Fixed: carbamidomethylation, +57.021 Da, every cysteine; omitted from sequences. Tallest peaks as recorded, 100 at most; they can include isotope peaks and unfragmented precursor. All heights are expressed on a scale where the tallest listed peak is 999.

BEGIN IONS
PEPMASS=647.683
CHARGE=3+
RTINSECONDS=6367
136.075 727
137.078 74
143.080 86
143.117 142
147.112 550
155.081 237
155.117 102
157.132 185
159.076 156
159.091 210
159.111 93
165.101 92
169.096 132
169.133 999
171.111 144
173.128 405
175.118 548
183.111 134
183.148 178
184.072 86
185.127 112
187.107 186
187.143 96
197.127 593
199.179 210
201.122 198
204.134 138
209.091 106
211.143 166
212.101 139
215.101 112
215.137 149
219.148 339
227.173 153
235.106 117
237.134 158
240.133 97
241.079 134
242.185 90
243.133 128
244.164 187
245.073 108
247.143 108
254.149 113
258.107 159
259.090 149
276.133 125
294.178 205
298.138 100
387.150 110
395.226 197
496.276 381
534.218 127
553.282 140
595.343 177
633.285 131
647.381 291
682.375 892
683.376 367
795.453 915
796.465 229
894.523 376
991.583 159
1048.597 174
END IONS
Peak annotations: y1 147.112, y2 294.178, y3 395.226, y4 496.276, y5 595.343, y6 682.375, y7 795.453, y8 894.523, y9 991.583, y10 1048.597, b2 247.143, b5 633.285, a2 219.148, GPV internal 254.149, QEE internal 387.150, FQEE internal 534.218, y6+i 683.376
Ranking:
1) VFQEEIFGPVISVTTFK - 60%
2) VFQEEIFGPVLSVTTFK - 35%
Leucine and isoleucine cannot be told apart here.

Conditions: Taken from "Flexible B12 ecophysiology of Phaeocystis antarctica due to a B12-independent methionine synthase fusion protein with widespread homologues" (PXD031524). Taxonomy: Phaeocystis antarctica. Protein cleavage by trypsin. Instrument: Q Exactive.